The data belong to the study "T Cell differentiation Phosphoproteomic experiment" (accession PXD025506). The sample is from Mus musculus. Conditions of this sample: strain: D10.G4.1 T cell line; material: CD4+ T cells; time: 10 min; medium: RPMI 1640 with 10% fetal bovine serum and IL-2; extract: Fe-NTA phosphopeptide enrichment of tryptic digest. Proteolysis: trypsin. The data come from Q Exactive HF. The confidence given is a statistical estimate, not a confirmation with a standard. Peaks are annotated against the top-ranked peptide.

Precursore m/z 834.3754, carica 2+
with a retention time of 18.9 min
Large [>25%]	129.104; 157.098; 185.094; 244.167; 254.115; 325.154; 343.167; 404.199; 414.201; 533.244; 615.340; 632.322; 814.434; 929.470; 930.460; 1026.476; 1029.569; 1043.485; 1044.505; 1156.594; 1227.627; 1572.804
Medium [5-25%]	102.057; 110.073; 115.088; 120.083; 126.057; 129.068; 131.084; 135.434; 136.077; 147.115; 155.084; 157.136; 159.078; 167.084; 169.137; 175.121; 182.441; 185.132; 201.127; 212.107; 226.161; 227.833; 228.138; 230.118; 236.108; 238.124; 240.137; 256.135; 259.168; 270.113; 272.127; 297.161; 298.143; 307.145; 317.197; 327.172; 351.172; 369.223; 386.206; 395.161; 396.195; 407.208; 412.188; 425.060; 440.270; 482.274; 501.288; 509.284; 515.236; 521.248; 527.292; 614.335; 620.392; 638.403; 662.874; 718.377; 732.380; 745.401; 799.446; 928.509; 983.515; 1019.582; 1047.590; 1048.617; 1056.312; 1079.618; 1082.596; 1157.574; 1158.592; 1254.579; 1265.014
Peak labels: y(1)+ at 147.115; y(2)+ at 244.167; y(3)+ at 404.199; y(4)+ at 533.244; y(5)+ at 632.322; y(6)+ at 745.401; y(10)+ at 1254.579; b(2)+ at 185.094; b(3)+ at 272.127; b(4)+ at 343.167; b(5)+ at 414.201; b(6)+ at 527.292; y(1)-H2O+ at 129.104; y(4)-H2O+ at 515.236; y(7)-H3PO4+ at 814.434; y(9)-H3PO4+ at 1043.485; y(10)-H3PO4+ at 1156.594; y(11)-H3PO4+ at 1227.627; b(2)-H2O+ at 167.084; b(3)-H2O+ at 254.115; b(4)-H2O+ at 325.154; b(5)-H2O+ at 396.195; b(6)-H2O+ at 509.284; a(2)+ at 157.098; a(5)+ at 386.206; int SAA at 230.118; imm. E at 102.057
What it could be:
- SPSAALNDS(ph)LVEC(cam)PK | 0.99
Modifications: phosphorylation on S9 and carbamidomethylation on C13; Molecular formula: C66H111N18O28PS; Calculated monoisotopic mass: 1666.7274 Da; Precursor error: +5.3 ppm; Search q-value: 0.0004; Precursor neutral mass: 1666.736 Da; Order taken from the database: S1-P2, N7-S9